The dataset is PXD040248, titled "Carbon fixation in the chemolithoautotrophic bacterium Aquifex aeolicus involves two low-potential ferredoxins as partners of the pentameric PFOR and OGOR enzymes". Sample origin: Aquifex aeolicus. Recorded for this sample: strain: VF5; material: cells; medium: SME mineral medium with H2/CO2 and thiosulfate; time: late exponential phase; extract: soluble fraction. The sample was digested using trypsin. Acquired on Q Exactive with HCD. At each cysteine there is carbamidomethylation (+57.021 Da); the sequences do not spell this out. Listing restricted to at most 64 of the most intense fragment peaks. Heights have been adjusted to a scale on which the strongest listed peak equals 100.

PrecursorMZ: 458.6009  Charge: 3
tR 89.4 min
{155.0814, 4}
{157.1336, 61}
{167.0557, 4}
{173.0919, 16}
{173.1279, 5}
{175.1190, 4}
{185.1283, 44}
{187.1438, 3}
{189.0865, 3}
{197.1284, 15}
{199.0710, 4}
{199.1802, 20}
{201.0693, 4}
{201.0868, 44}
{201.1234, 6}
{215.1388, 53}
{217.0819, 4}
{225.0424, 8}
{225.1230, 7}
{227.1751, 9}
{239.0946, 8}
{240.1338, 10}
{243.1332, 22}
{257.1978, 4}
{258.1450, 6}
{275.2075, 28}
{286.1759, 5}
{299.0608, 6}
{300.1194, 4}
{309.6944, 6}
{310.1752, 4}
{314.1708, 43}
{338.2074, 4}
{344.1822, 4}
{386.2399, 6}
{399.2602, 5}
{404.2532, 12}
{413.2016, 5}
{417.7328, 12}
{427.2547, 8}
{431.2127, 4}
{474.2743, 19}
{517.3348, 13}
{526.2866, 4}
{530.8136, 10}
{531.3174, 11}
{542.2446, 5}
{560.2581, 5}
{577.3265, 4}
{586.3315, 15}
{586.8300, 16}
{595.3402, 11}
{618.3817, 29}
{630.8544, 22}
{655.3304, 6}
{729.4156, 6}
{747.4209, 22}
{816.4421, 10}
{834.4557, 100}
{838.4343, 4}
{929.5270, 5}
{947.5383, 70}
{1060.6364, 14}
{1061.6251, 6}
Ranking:
1. LAEILSETLEKK (99%)
Error: -0.3 ppm
Share of listed intensity explained: 89%
Bond coverage: 10 of 11
From protein: 4-hydroxy-tetrahydrodipicolinate reductase (dapB, O67061)
Residues: 173-184
Measured neutral mass: 1372.781 Da
Stretches of unproven order: none
Marked peaks: 157.1336 a2, 173.0919 int AE-CO, 173.1279 int LS-CO, 185.1283 b2, 187.1438 int TL-CO, 189.0865 int SE-CO, 197.1284 int TL-H2O, 199.0710 int SE-H2O, 199.1802 int IL-CO, 201.0868 int AE, 201.1234 int LS, 215.1388 int TL, 217.0819 int SE, 225.1230 int EI-H2O, 227.1751 int IL, 240.1338 int EK-H2O, 243.1332 int EI, 257.1978 y2-H2O, 258.1450 int EK, 275.2075 y2, 286.1759 a3, 309.6944 y5^2, 314.1708 b3, 344.1822 int ETL, 386.2399 y3-H2O, 399.2602 a4, 404.2532 y3, 417.7328 y7^2, 427.2547 b4, 431.2127 int LSET, 474.2743 y8^2, 517.3348 y4, 530.8136 y9^2, 531.3174 y9^2 13C, 586.3315 y10-H2O^2, 586.8300 y10-NH3^2, 595.3402 y10^2, 618.3817 y5, 630.8544 y11^2, 729.4156 y6-H2O, 747.4209 y6, 816.4421 y7-H2O, 834.4557 y7, 929.5270 y8-H2O, 947.5383 y8